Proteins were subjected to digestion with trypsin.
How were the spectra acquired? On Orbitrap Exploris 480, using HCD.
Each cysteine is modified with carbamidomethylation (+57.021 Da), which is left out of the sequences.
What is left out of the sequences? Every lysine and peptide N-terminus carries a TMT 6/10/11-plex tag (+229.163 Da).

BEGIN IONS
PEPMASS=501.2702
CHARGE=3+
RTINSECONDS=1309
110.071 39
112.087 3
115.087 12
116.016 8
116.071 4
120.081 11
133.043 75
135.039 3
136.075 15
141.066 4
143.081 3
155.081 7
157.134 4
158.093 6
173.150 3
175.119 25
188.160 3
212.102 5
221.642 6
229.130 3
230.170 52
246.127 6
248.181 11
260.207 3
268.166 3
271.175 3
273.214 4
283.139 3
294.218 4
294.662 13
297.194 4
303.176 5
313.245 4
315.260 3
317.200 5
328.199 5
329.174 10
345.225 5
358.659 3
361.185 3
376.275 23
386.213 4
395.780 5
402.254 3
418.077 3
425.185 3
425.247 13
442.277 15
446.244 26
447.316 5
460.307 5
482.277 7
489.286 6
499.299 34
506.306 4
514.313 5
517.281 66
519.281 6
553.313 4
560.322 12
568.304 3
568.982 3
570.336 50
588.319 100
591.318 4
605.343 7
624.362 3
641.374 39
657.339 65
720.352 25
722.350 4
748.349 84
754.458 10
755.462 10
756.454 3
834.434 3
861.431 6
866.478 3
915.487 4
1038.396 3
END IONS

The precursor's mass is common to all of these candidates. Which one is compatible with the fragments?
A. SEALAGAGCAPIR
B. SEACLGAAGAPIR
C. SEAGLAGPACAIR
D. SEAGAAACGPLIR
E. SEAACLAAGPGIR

It is E, SEAACLAAGPGIR.

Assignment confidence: 0.99
Matched peaks: 175.119 y1+, 345.225 y3+, 442.277 y4+, 221.642 y4++, 499.299 y5+, 570.336 y6+, 641.374 y7+, 754.458 y8+, 317.200 b1+, 446.244 b2+, 517.281 b3+, 588.319 b4+, 748.349 b5+, 861.431 b6+, 158.093 y1-NH3+, 271.175 y2-NH3+, 328.199 y3-NH3+, 425.247 y4-NH3+, 482.277 y5-NH3+, 553.313 y6-NH3+, 489.286 a3+, 560.322 a4+, 720.352 a5+, 115.087 internal AA-CO, 143.081 internal AA, 155.081 internal GP, 212.102 internal GPG, 268.166 internal PGI, 283.139 internal AGPG, 112.087 Imm-R-NH3, 133.043 Imm-C(cam), 230.170 whole tag